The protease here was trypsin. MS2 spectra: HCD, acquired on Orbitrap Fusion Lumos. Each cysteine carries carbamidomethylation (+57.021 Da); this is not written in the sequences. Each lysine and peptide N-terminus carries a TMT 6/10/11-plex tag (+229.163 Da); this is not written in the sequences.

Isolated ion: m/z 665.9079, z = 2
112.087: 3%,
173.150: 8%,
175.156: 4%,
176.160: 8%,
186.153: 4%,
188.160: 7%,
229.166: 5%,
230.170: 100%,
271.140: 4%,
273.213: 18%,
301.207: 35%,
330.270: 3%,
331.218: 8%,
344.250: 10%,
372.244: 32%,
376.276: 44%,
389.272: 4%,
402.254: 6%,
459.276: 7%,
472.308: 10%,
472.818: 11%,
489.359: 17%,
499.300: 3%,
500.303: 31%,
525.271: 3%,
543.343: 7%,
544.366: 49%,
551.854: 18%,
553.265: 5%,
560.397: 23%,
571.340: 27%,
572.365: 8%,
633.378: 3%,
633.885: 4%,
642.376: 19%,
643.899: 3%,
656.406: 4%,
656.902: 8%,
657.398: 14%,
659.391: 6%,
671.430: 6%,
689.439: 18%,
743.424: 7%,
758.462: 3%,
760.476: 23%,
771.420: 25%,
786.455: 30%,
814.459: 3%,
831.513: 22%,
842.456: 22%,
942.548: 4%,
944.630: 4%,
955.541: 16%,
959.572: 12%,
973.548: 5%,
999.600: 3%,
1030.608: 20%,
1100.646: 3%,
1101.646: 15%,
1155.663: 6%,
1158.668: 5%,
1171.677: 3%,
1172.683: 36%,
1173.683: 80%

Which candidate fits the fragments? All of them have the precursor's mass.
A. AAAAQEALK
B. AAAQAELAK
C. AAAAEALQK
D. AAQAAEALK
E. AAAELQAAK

Which one? D, AAQAAEALK. Number of matched b and y ions: 12 for A, 12 for B, 6 for C, 16 for D and 6 for E.

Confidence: 0.99
Fragment ions: 230.170 cleaved tag, 271.140 int AQA, 273.213 a1, 301.207 b1, 344.250 a2, 372.244 b2, 376.276 y1, 472.308 a3, 489.359 y2, 500.303 b3, 543.343 a4, 560.397 y3, 571.340 b4, 642.376 b5, 656.902 precursor-H2O²⁺, 657.398 precursor-NH3²⁺, 671.430 y4-H2O, 689.439 y4, 743.424 a6, 760.476 y5, 771.420 b6, 814.459 a7, 831.513 y6, 842.456 b7, 942.548 y7-NH3, 955.541 b8, 959.572 y7, 1030.608 y8